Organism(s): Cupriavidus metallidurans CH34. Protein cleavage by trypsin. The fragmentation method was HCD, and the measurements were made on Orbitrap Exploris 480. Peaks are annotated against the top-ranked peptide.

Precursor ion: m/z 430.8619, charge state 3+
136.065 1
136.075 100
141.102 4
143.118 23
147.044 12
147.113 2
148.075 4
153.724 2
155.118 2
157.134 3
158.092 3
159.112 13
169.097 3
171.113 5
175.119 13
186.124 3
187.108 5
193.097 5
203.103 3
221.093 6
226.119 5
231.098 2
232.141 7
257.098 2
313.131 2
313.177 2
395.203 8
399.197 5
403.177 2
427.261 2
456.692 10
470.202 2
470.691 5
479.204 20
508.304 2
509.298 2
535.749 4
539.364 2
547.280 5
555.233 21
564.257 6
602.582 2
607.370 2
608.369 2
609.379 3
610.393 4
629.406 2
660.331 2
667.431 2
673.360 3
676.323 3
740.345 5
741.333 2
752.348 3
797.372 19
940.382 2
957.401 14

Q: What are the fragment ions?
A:
175.119: y1
232.141: y2
395.203: y3
555.233: y4
740.345: y5
797.372: y6
957.401: y7
479.204: y7 2+
535.749: y8 2+
564.257: y9 2+
221.093: b2
158.092: y1-NH3
940.382: y7-NH3
470.691: y7-NH3 2+
193.097: a2
143.118: internal GL-CO
171.113: internal GL
403.177: internal C[Carbamidomethyl]GK[Carbamidomethyl]
136.075: immonium Y

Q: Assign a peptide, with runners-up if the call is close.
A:
- YGLC[Carbamidomethyl]GK[Carbamidomethyl]C[Carbamidomethyl]YGR	90%

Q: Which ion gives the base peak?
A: The ion observed at m/z 136.075 is immonium Y. It represents the immonium ion of tyrosine.

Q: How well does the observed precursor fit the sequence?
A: Against the calculated m/z of 430.8621, the error is -0.5 ppm.

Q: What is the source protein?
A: DNA-directed RNA polymerase subunit beta' (rpoC, Q1LI21), residues 898 to 907.

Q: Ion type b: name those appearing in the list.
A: b2.